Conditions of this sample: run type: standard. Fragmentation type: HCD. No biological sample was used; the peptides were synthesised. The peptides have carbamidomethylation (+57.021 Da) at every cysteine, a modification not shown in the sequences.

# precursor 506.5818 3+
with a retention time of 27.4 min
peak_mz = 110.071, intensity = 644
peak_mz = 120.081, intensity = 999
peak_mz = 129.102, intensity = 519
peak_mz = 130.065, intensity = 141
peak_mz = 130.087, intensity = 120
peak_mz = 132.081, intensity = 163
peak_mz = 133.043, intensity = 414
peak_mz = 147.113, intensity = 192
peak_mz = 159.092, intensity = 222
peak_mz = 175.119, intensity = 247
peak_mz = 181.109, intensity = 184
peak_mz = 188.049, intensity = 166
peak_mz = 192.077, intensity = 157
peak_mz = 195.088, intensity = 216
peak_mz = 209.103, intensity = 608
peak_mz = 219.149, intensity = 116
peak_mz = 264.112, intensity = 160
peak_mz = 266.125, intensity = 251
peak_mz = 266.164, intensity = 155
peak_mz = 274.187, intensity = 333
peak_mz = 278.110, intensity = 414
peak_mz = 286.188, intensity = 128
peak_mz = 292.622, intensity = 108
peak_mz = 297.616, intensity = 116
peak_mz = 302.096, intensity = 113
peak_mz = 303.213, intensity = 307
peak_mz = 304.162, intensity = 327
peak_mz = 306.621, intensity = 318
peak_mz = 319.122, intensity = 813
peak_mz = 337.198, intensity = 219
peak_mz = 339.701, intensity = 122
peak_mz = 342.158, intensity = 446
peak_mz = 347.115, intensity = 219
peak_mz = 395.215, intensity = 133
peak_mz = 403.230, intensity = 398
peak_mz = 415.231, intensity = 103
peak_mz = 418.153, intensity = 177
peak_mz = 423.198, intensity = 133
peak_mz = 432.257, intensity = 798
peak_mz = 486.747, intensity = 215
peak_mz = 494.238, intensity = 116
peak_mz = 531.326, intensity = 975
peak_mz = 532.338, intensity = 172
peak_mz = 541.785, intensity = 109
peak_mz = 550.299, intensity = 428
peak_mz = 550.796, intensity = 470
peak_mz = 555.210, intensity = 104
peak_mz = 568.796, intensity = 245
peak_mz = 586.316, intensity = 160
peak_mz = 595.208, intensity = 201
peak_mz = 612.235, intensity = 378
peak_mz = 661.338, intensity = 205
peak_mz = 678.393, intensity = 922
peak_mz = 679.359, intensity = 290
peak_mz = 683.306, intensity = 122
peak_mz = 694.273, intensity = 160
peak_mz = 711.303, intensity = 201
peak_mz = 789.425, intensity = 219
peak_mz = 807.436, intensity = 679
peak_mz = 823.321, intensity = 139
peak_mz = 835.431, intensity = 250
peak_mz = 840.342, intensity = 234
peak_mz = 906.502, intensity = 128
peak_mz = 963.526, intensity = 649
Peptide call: CWAHGVEFVERK (prob. 0.99)
Elemental formula: C68H100N20O18S; Calculated monoisotopic mass: 1516.7245 Da; Mass error: -0.6 ppm; Matched intensity: 73%; Observed mass: 1516.724 Da
Assignments:
peak_mz = 110.071, intensity = 644, ann = imm H
peak_mz = 120.081, intensity = 999, ann = imm F
peak_mz = 129.102, intensity = 519, ann = y1-H2O
peak_mz = 130.065, intensity = 141, ann = ?
peak_mz = 130.087, intensity = 120, ann = y1-NH3
peak_mz = 132.081, intensity = 163, ann = ?
peak_mz = 133.043, intensity = 414, ann = a1
peak_mz = 147.113, intensity = 192, ann = y1
peak_mz = 159.092, intensity = 222, ann = imm W
peak_mz = 175.119, intensity = 247, ann = ?
peak_mz = 181.109, intensity = 184, ann = internal AH-CO
peak_mz = 188.049, intensity = 166, ann = ?
peak_mz = 192.077, intensity = 157, ann = ?
peak_mz = 195.088, intensity = 216, ann = internal HG
peak_mz = 209.103, intensity = 608, ann = internal AH
peak_mz = 219.149, intensity = 116, ann = ?
peak_mz = 264.112, intensity = 160, ann = ?
peak_mz = 266.125, intensity = 251, ann = internal AHG
peak_mz = 266.164, intensity = 155, ann = y4^2
peak_mz = 274.187, intensity = 333, ann = ?
peak_mz = 278.110, intensity = 414, ann = b4^2
peak_mz = 286.188, intensity = 128, ann = y2-NH3
peak_mz = 292.622, intensity = 108, ann = ?
peak_mz = 297.616, intensity = 116, ann = b5-H2O^2
peak_mz = 302.096, intensity = 113, ann = ?
peak_mz = 303.213, intensity = 307, ann = y2
peak_mz = 304.162, intensity = 327, ann = ?
peak_mz = 306.621, intensity = 318, ann = b5^2
peak_mz = 319.122, intensity = 813, ann = a2
peak_mz = 337.198, intensity = 219, ann = ?
peak_mz = 339.701, intensity = 122, ann = y5^2
peak_mz = 342.158, intensity = 446, ann = ?
peak_mz = 347.115, intensity = 219, ann = b2
peak_mz = 395.215, intensity = 133, ann = y6-H2O^2
peak_mz = 403.230, intensity = 398, ann = ?
peak_mz = 415.231, intensity = 103, ann = y3-NH3
peak_mz = 418.153, intensity = 177, ann = b3
peak_mz = 423.198, intensity = 133, ann = internal HGVE
peak_mz = 432.257, intensity = 798, ann = y3
peak_mz = 486.747, intensity = 215, ann = ?
peak_mz = 494.238, intensity = 116, ann = ?
peak_mz = 531.326, intensity = 975, ann = y4
peak_mz = 532.338, intensity = 172, ann = ?
peak_mz = 541.785, intensity = 109, ann = y9-H2O^2
peak_mz = 550.299, intensity = 428, ann = ?
peak_mz = 550.796, intensity = 470, ann = y9^2
peak_mz = 555.210, intensity = 104, ann = b4
peak_mz = 568.796, intensity = 245, ann = ?
peak_mz = 586.316, intensity = 160, ann = y10^2
peak_mz = 595.208, intensity = 201, ann = ?
peak_mz = 612.235, intensity = 378, ann = b5
peak_mz = 661.338, intensity = 205, ann = ?
peak_mz = 678.393, intensity = 922, ann = y5
peak_mz = 679.359, intensity = 290, ann = y11^2
peak_mz = 683.306, intensity = 122, ann = a6
peak_mz = 694.273, intensity = 160, ann = ?
peak_mz = 711.303, intensity = 201, ann = b6
peak_mz = 789.425, intensity = 219, ann = y6-H2O
peak_mz = 807.436, intensity = 679, ann = y6
peak_mz = 823.321, intensity = 139, ann = ?
peak_mz = 835.431, intensity = 250, ann = ?
peak_mz = 840.342, intensity = 234, ann = b7
peak_mz = 906.502, intensity = 128, ann = y7
peak_mz = 963.526, intensity = 649, ann = y8